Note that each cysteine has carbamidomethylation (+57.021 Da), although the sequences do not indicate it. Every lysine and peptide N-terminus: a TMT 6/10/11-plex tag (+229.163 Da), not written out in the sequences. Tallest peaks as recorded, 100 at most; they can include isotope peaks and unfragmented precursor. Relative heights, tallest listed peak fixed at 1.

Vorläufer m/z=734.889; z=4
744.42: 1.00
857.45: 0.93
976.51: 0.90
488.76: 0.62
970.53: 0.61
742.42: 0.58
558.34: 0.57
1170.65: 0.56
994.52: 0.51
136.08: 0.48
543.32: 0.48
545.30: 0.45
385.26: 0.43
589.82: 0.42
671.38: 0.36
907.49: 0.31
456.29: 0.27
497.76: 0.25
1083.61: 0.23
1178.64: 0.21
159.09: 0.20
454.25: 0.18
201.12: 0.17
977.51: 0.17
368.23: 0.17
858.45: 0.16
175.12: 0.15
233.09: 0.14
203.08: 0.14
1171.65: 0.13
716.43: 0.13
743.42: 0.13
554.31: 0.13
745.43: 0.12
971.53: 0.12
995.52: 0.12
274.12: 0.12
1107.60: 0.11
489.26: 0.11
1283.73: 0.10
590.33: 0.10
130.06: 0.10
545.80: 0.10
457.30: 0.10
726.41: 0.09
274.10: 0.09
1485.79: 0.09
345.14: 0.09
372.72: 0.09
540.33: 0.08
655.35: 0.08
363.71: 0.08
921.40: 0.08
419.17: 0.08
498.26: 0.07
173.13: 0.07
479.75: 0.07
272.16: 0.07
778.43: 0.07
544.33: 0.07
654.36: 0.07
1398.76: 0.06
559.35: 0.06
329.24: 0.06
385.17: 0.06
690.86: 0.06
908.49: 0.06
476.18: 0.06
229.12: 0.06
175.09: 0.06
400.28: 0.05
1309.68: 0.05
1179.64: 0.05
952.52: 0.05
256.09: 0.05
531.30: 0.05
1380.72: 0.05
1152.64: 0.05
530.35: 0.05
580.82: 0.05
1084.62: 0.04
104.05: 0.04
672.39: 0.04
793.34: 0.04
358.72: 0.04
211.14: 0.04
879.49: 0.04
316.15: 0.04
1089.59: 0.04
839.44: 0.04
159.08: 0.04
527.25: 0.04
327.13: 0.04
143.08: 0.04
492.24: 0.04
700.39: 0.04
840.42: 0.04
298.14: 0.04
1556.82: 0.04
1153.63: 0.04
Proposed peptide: VAGTWYSLAMAASDISLLDAQSAPLR (0.99)
Modifications: only the fixed ones
Intensity explained: 77%
Cleavages seen: 23 of 25
Source protein: Beta-lactoglobulin (LGB, P02754)
Position in protein: 31-56
Organism: Bos taurus
Precursor neutral mass: 2935.527 Da
Residues whose order the peaks leave open: G3-T4, P24-L25
Fragment annotation: 175.12 -> y1; 385.26 -> y3; 456.29 -> y4; 543.32 -> y5; 671.38 -> y6; 742.42 -> y7; 857.45 -> y8; 970.53 -> y9; 1083.61 -> y10; 1170.65 -> y11; 1283.73 -> y12; 1398.76 -> y13; 1485.79 -> y14; 1556.82 -> y15; 329.24 -> b1; 400.28 -> b2; 558.34 -> b4; 744.42 -> b5; 907.49 -> b6; 994.52 -> b7; 1107.60 -> b8; 1178.64 -> b9; 1309.68 -> b10; 1380.72 -> b11; 368.23 -> y3-17; 654.36 -> y6-17; 839.44 -> y8-18; 840.42 -> y8-17; 952.52 -> y9-18; 1152.64 -> y11-18; 540.33 -> b4-18; 726.41 -> b5-18; 976.51 -> b7-18; 1089.59 -> b8-18; 530.35 -> a4; 716.43 -> a5; 879.49 -> a6; 143.08 -> internal AA; 159.08 -> internal GT; 173.13 -> internal SL-28; 175.09 -> internal AM-28; 201.12 -> internal SL; 203.08 -> internal AM; 211.14 -> internal PL; 229.12 -> internal DI; 256.09 -> internal ASD-18; 272.16 -> internal SLA; 274.10 -> internal ASD; 274.12 -> internal AMA; 298.14 -> internal SDI-18; 316.15 -> internal SDI; 345.14 -> internal AASD; 104.05 -> M immonium; 136.08 -> Y immonium; 159.09 -> W immonium; 457.30 -> y4+i; 544.33 -> y5+i; 559.35 -> b4+i; 672.39 -> y6+i; 743.42 -> y7+i; 745.43 -> b5+i; 858.45 -> y8+i; 908.49 -> b6+i; 971.53 -> y9+i; 977.51 -> b7-18+i; 995.52 -> b7+i; 1084.62 -> y10+i; 1153.63 -> y11-18+i; 1171.65 -> y11+i; 1179.64 -> b9+i

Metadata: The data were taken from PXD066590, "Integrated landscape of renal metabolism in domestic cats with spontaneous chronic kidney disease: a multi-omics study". The origin of the sample is Felis catus. Sample details: material: kidney medulla. Proteolysis was carried out with trypsin. What were the spectra measured on? Orbitrap Fusion Lumos.